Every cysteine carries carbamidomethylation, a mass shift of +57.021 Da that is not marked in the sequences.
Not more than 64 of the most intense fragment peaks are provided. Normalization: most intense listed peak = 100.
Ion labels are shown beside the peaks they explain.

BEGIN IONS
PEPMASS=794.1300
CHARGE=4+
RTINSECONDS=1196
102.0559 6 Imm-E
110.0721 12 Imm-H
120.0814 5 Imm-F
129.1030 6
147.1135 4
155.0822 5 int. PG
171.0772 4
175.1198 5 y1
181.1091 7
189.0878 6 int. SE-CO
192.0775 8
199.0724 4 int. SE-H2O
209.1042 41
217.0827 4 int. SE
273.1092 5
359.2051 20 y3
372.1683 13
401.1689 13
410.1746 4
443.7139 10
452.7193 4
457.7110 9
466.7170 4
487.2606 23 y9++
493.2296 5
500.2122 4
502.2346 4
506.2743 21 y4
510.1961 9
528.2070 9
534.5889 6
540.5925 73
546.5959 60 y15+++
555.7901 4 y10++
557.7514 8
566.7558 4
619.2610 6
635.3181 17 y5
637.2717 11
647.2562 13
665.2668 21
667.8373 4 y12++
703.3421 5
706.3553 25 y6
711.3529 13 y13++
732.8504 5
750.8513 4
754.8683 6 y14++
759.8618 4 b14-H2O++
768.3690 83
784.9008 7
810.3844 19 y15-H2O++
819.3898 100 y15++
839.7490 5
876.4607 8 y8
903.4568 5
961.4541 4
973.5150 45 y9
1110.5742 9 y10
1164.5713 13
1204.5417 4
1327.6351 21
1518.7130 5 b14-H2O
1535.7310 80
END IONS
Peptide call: [+42.0106]-ESRGSESGIFTNTKESSSHHPGIAEFPSR [0.85]
PTMs: acetylation on the N-terminus; Calculated mass: 3172.4810 Da; Precursor mass error: +3.1 ppm; Matched intensity: 44%; Cleavages seen: 12 of 28; Neutral mass: 3172.491 Da; Order not shown by the fragments: E1-K14, S18-H19, G22-I23, P27-S28

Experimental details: Biological source: Homo sapiens. Recorded for this sample: material: blood plasma; clinical group: obesity; extract: undepleted plasma digest. The data were collected using HCD fragmentation.